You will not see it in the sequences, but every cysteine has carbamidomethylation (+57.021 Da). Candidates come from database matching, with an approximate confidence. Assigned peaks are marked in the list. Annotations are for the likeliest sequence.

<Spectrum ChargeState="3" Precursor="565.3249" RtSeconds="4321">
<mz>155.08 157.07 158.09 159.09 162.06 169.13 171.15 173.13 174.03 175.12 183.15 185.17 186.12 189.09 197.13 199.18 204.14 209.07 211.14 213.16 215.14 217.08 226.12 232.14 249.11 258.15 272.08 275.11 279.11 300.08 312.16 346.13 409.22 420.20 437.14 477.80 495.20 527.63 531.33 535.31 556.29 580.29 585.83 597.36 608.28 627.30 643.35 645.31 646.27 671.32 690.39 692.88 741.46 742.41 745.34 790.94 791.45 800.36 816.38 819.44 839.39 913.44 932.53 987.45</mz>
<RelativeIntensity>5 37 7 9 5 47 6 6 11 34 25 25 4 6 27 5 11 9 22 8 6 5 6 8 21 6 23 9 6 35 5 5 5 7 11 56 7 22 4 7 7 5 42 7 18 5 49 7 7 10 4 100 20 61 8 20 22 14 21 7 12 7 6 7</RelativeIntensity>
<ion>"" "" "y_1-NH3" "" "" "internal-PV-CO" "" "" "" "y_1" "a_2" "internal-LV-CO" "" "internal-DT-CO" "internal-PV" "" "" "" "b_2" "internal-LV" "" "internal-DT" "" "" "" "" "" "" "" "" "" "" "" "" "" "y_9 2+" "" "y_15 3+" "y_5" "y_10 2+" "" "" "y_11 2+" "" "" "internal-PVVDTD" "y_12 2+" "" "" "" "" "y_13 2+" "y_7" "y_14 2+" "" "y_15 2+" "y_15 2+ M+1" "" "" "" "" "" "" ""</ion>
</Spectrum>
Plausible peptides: {"LPVVDTDGRPLGLVSR": 0.99}
PTMs: none
Calculated mass: 1692.9523 Da
Precursor error: +0.4 ppm
Share of listed intensity explained: 59%
Cleavages seen: 10 of 15
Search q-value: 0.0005
Source protein: CBS domain-containing protein (CHLRE_02g095077v5, A0A2K3E1J3)
Organism: Chlamydomonas reinhardtii
Measured neutral mass: 1692.953 Da

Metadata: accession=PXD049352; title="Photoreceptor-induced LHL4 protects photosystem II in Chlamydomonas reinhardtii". Organism of origin: Chlamydomonas reinhardtii. Digestion was done with trypsin. Spectra were acquired on Orbitrap Exploris 480.